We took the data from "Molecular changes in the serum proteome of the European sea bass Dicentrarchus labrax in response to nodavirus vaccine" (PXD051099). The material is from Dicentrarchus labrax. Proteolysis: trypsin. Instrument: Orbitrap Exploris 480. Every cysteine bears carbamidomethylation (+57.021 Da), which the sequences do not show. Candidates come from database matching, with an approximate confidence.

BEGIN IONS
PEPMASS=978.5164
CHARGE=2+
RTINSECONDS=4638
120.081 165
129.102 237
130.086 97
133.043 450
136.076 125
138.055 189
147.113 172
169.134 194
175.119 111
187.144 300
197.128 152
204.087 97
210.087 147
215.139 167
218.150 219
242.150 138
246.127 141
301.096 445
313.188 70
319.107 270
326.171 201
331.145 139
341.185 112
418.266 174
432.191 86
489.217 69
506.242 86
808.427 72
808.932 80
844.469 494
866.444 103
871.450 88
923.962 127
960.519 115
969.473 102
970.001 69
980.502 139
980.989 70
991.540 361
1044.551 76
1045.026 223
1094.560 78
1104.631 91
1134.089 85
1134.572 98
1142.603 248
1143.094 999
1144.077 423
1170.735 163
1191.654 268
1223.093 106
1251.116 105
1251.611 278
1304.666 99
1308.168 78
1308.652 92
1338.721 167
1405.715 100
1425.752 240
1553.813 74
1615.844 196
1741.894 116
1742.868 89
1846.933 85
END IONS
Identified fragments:
y1	147.113
y2	218.150
y7	844.469
y8	991.540
y9	1104.631
y10	1191.654
y11	1338.721
y12	1425.752
y13	1553.813
y15	1741.894
y15^2	871.450
b2	215.139
y1-H2O	129.102
y1-NH3	130.086
b2-H2O	197.128
b10-H2O	1094.560
a2	187.144
precursor-NH3^2	970.001
immonium F	120.081
Interpretation: TISTQSFSIFPFRPEAK, 99%
Precursor error: +1.5 ppm
Intensity explained: 32%
Bonds covered: 10 of 16
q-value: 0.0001
Order taken from the database: T1-I2, S3-T4, P11-E15
Probably co-isolated: ASCLGCPVEIDDNSEDLRSPLSVSIAK, charge 3, m/z 978.14; its peaks: b3 319.107, y4 418.266, b4 432.191, b5 489.217